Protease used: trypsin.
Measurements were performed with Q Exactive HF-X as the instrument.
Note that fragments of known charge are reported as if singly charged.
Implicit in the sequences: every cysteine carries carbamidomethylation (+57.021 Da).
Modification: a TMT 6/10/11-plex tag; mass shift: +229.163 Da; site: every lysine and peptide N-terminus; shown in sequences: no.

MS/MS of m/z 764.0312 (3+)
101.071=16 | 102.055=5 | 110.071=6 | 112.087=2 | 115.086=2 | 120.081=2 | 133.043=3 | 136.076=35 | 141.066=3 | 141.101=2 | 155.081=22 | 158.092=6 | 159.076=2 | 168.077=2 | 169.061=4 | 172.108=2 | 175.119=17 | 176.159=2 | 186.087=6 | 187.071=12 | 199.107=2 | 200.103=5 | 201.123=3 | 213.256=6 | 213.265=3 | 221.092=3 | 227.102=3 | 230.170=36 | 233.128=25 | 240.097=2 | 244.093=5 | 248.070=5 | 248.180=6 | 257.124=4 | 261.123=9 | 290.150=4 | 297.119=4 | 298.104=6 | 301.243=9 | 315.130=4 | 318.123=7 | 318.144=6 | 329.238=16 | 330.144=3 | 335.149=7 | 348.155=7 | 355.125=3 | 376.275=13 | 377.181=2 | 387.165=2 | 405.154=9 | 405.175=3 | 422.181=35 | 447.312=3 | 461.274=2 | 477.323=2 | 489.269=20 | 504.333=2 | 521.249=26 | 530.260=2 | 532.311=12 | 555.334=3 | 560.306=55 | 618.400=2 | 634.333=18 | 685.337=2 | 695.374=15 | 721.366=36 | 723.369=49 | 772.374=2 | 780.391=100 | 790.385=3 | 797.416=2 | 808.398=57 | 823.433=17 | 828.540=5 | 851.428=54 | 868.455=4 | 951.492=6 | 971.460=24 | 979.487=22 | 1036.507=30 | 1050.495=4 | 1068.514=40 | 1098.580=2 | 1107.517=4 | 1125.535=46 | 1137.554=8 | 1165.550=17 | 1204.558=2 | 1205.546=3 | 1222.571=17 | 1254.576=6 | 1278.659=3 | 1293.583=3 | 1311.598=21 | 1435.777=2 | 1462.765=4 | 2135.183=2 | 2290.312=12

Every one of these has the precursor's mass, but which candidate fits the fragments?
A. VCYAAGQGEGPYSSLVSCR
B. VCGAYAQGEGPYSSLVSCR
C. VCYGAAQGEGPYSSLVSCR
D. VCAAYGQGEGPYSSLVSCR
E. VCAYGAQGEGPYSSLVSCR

E, peptide VCAYGAQGEGPYSSLVSCR. Matched fragment ions of the b and y series: 21 for A, 21 for B, 21 for C, 21 for D and 23 for E.

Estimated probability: 99%
Peak assignments:
  101.07 Imm-Q
  102.06 Imm-E
  112.09 Imm-R-NH3
  133.04 Imm-C(cam)
  136.08 Imm-Y
  155.08 int(GP)
  158.09 y1-NH3
  159.08 int(GE-CO)
  168.08 y2²⁺
  169.06 int(GE-H2O)
  172.11 int(AQ-CO)
  175.12 y1
  186.09 int(QG)
  187.07 int(GE)
  200.10 int(AQ)
  201.12 int(SL)
  221.09 int(YG)
  230.17 whole tag
  233.13 int(PY-CO)
  244.09 int(GEG)
  248.07 int(SC)
  257.12 int(GAQ)
  261.12 int(PY)
  297.12 int(QGE-H2O)
  301.24 a1
  315.13 int(QGE)
  318.12 y2-NH3
  318.14 int(GPY)
  329.24 b1
  330.14 int(PYS-H2O)
  335.15 y2
  348.16 int(PYS)
  405.15 y3-NH3
  405.18 int(GPYS)
  422.18 y3
  461.27 a2
  489.27 b2
  521.25 y4
  532.31 a3
  560.31 b3
  634.33 y5
  695.37 a4
  721.37 y6
  723.37 b4
  780.39 b5
  790.39 y7-H2O
  808.40 y7
  823.43 a6
  851.43 b6
  951.49 a7
  971.46 y8
  979.49 b7
  1036.51 b8
  1050.50 y9-H2O
  1068.51 y9
  1107.52 y10-H2O
  1125.54 y10
  1137.55 a9
  1165.55 b9
  1204.56 b10-H2O
  1205.55 b10-NH3
  1222.57 b10
  1254.58 y11
  1293.58 y12-H2O
  1311.60 y12